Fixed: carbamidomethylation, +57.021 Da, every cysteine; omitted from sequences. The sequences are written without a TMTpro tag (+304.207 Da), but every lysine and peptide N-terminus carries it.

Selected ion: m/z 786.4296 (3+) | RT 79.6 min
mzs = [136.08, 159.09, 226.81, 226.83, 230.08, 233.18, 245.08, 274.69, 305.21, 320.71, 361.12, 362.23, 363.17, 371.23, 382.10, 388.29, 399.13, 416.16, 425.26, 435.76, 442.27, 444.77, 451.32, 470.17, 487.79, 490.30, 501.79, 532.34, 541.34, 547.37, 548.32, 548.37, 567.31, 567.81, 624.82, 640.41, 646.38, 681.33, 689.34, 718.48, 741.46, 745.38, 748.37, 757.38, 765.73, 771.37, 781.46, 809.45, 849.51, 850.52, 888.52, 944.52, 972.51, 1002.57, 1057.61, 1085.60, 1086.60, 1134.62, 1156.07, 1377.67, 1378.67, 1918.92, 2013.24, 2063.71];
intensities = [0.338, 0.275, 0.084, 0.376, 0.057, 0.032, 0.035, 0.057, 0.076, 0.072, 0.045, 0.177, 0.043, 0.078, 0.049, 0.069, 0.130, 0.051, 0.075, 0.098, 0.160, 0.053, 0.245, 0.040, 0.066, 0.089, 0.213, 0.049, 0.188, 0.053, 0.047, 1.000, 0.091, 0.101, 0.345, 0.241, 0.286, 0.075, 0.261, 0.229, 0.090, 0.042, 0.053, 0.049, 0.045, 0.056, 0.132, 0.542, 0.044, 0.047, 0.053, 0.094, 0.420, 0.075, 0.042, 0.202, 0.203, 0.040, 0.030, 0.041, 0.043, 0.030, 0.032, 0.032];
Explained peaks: 136.08 [Imm-Y]; 245.08 [internal DE]; 274.69 [y2++]; 305.21 [intact tag]; 320.71 [b3++]; 361.12 [internal NMD]; 362.23 [b4-H2O++]; 363.17 [internal TFN]; 371.23 [b4++]; 435.76 [b5-H2O++]; 442.27 [b1+]; 444.77 [b5++]; 451.32 [y1+]; 501.79 [b6++]; 541.34 [b2+]; 548.37 [y2+]; 567.31 [b7++]; 567.81 [b7++ isotope]; 624.82 [b8++]; 640.41 [b3+]; 689.34 [b9++]; 718.48 [y4+]; 741.46 [b4+]; 888.52 [b5+]; 1002.57 [b6+]; 1377.67 [b9+]; 1378.67 [b9+ isotope]
Suggested sequence: HVVTFNMDEYVGLPK (confident)
Elemental formula: C96[13C]14H171N21[15N]4O29S; Precursor error: -3.2 ppm; Share of listed intensity explained: 52%; Cleavages seen: 12 of 14

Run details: Enzyme used for proteolysis: trypsin. The peptides were measured on Orbitrap Fusion Lumos.